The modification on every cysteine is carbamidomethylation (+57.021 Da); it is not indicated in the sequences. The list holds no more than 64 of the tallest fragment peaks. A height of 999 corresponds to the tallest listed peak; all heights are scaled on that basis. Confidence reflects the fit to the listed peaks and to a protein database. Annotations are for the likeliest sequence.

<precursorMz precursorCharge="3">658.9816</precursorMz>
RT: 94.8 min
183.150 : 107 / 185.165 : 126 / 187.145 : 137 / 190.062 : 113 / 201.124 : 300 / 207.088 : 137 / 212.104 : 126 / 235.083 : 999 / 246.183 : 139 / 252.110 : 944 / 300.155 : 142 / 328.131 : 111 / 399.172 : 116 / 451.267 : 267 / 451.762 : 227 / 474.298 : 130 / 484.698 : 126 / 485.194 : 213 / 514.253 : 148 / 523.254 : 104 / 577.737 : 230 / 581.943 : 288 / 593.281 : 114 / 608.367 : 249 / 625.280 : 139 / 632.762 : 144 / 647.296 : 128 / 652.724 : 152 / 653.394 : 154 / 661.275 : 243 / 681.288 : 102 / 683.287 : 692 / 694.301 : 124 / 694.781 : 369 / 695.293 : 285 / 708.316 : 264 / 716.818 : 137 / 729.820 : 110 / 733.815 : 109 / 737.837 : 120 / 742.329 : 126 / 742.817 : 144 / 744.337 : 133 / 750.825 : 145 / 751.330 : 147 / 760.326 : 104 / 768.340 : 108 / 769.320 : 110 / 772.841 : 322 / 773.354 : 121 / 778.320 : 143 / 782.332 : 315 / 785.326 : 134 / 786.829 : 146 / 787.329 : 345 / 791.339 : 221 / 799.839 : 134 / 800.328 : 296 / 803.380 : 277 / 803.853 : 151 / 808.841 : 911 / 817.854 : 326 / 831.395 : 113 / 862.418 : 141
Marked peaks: none made
Best candidate: no peptide assigned
Measured neutral mass: 1973.923 Da

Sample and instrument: Sample conditions: organism: Escherichia coli prey with Bdellovibrio bacteriovorus predator; strain: B. bacteriovorus HD100 Δbd0875 on E. coli S17-1; material: empty bdelloplasts enriched by Percoll gradient; genotype: predator deletion of bd0875 (MIDAS adhesin). Protein digestion was performed with trypsin. Instrument: Q Exactive, HCD.